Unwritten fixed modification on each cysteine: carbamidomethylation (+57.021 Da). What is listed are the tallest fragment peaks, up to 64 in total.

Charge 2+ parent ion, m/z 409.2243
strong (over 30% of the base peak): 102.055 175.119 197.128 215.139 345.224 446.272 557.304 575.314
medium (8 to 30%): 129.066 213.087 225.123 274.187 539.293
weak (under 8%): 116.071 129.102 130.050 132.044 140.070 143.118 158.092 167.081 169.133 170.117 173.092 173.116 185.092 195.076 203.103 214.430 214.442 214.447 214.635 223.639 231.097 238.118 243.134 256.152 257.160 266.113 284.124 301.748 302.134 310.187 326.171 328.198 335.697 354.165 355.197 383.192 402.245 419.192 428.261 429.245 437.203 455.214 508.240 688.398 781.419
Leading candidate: ELETAVR, 0.99
Mods: none; Calculated mass: 816.4341 Da; Precursor error: -0.1 ppm; Intensity explained: 72%; Backbone bonds with an ion: 6 of 6; Source protein: Dynactin subunit 2 (DCTN2, Q13561); Organism: Homo sapiens; Stretches of unproven order: none
Peak identities:
175.119 → y1
274.187 → y2
345.224 → y3
446.272 → y4
223.639 → y4++
575.314 → y5
688.398 → y6
243.134 → b2
158.092 → y1-NH3
257.160 → y2-NH3
328.198 → y3-NH3
428.261 → y4-H2O
429.245 → y4-NH3
214.635 → y4-H2O++
557.304 → y5-H2O
335.697 → y6-H2O++
225.123 → b2-H2O
354.165 → b3-H2O
455.214 → b4-H2O
102.055 → a1
215.139 → a2
173.092 → int. TA
203.103 → int. ET-CO
213.087 → int. ET-H2O
231.097 → int. ET
284.124 → int. ETA-H2O
302.134 → int. ETA

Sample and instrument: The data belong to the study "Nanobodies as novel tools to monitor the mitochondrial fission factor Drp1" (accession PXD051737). The sample was sourced from Homo sapiens. Sample details: strain: U2OS; material: cell lysate pull-down (bound fraction); extract: nanotrap immunoprecipitation. The sample was digested using trypsin. What were the spectra measured on? Q Exactive HF. Fragments with a clear isotope pattern were recalculated as singly charged ions.